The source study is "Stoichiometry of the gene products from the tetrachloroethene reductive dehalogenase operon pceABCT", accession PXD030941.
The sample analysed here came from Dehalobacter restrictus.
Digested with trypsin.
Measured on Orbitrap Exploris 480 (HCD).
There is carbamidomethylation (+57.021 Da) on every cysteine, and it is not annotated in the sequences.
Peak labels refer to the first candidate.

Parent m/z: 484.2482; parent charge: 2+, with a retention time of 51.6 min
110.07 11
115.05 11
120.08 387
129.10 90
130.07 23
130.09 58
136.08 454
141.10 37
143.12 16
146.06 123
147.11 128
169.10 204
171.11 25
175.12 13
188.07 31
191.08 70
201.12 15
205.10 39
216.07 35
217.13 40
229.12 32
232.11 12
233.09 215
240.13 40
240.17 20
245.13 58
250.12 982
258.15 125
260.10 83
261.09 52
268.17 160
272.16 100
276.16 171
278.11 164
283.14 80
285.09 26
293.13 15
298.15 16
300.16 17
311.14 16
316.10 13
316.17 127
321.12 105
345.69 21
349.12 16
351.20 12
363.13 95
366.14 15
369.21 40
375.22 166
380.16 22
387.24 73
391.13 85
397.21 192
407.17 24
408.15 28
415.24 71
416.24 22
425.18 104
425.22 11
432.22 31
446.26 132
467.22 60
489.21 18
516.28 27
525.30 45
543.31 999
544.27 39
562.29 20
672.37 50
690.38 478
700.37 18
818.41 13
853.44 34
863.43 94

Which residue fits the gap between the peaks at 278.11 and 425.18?
The distance between the peaks is 147.07, which fits the residue mass of phenylalanine (F), 147.07.

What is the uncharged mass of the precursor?
It is 966.482 Da, since (m/z − 1.00728) × 2 gives that value.

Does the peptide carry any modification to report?
The answer is no.

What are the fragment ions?
147.11 y1, 276.16 y2, 375.22 y3, 446.26 y4, 543.31 y5, 272.16 y5++, 690.38 y6, 345.69 y6++, 853.44 y7, 278.11 b2, 425.18 b3, 129.10 y1-H2O, 130.09 y1-NH3, 258.15 y2-H2O, 525.30 y5-H2O, 672.37 y6-H2O, 260.10 b2-H2O, 261.09 b2-NH3, 407.17 b3-H2O, 408.15 b3-NH3, 250.12 a2, 141.10 internal PA-CO, 143.12 internal AV-CO, 169.10 internal PA, 171.11 internal AV, 201.12 internal VE-CO, 217.13 internal FP-CO, 229.12 internal VE, 245.13 internal FP, 268.17 internal PAV, 283.14 internal YF-CO, 300.16 internal AVE, 311.14 internal YF, 316.17 internal FPA, 397.21 internal PAVE, 120.08 Imm-F, 136.08 Imm-Y

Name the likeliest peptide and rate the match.
1. NYFPAVEK (confident)

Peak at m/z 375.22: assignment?
Ion: y3. m/z: 375.22. Corresponds to the last 3 residues (VEK), charge 1+.

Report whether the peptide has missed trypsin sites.
None were missed.